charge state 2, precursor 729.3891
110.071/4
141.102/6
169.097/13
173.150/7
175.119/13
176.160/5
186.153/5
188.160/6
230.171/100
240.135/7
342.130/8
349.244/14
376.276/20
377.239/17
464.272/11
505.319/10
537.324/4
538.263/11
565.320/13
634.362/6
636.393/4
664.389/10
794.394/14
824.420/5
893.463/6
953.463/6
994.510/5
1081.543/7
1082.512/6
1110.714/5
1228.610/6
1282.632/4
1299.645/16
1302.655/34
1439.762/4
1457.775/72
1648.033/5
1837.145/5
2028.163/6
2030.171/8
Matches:
1) (tmt)-FSTVC(cam)EEK(tmt) (99%)
Modifications: a TMT 6/10/11-plex tag on the N-terminus, carbamidomethylation on C5 and a TMT 6/10/11-plex tag on K8; Formula: C58[13C]8H106N12[15N]2O20S; Precursor error: -0.1 ppm; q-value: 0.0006; Taxon: Homo sapiens
Annotation: intact tag (230.171) | a1 (349.244) | y1 (376.276) | b1 (377.239) | b2 (464.272) | y2 (505.319) | a3 (537.324) | b3 (565.320) | y3 (634.362) | a4 (636.393) | b4 (664.389) | y4 (794.394) | b5 (824.420) | y5 (893.463) | b6 (953.463) | y6 (994.510) | y7 (1081.543) | b7 (1082.512) | p (1457.775)

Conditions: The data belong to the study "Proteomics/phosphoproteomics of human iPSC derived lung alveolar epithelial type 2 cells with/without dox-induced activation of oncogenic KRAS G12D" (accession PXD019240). The biological source of the sample is Homo sapiens. The sample was digested using trypsin. The instrument was Q Exactive HF-X. Peaks come from MaxQuant's processed lists, in which most multiply charged fragments are given as 1+.